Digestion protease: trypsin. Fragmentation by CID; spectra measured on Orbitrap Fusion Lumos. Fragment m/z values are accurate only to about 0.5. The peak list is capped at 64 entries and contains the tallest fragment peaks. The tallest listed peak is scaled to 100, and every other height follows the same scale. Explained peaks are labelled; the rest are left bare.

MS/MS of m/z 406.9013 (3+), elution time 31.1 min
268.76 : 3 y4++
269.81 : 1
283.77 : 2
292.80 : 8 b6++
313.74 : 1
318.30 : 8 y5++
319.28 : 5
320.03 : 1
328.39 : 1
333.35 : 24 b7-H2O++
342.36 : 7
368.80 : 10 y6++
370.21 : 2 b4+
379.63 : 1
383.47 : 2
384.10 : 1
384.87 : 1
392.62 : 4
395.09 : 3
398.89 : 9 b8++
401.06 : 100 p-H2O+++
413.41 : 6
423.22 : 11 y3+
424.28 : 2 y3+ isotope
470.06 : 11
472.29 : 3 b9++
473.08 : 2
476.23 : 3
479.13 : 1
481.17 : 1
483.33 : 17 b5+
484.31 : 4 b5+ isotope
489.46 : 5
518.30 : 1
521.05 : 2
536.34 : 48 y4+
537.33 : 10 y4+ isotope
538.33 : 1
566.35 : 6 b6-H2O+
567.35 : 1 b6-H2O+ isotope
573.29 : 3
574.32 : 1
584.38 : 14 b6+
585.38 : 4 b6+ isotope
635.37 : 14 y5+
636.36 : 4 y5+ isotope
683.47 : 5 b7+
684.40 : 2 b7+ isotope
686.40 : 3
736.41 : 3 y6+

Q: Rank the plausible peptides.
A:
1. RGVGLTVLM[Oxidation]EK [99%]

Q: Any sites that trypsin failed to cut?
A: Missed sites: 1, after R1.

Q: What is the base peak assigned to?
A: The peak at m/z 401.06 belongs to p-H2O+++, i.e. the whole peptide after loss of water.

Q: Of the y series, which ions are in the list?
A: y3, y4, y5 and y6.